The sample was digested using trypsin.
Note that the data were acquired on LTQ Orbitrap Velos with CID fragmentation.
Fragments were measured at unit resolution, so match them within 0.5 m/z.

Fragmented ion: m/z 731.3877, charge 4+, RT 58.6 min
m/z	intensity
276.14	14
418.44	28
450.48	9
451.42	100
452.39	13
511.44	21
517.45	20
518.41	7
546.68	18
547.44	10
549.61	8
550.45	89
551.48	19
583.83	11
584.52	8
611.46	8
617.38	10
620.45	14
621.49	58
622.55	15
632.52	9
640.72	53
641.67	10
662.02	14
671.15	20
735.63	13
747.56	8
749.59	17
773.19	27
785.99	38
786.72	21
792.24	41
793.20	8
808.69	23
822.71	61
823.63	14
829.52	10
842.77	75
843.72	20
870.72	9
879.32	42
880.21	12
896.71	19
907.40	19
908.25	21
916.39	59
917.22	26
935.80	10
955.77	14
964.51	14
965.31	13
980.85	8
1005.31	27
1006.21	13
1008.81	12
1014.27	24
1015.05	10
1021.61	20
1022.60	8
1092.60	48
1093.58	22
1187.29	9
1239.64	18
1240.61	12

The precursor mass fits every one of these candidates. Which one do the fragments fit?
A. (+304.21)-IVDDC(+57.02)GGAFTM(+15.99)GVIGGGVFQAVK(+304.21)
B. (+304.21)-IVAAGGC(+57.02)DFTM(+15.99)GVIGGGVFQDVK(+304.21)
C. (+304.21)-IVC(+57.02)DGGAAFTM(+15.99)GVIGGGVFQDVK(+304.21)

Option A: (+304.21)-IVDDC(+57.02)GGAFTM(+15.99)GVIGGGVFQAVK(+304.21). Counting the matched b and y ions gives 21 for A, 8 for B and 9 for C.

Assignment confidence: 99%
Identified fragments: 451.42 y1, 550.45 y2, 842.77 y14++, 822.71 b13++, 916.39 y15++, 621.49 y3, 640.72 y10++, 1092.60 b8, 879.32 b14++, 792.24 y13++, 418.44 b1, 1005.31 b18-H2O++, 773.19 b12++, 1014.27 b18++, 1093.58 b8 isotope, 517.45 b2, 1021.61 b7, 551.48 y2 isotope, 896.71 y5, 1239.64 b9, 749.59 y4, 622.55 y3 isotope, 955.77 b17-H2O++, 964.51 b6, 735.63 b11-H2O++, 452.39 y1 isotope, 1240.61 b9 isotope, 1008.81 y18++, 1187.29 b21++, 632.52 b3, 1022.60 b7 isotope, 747.56 b4, 518.41 b2 isotope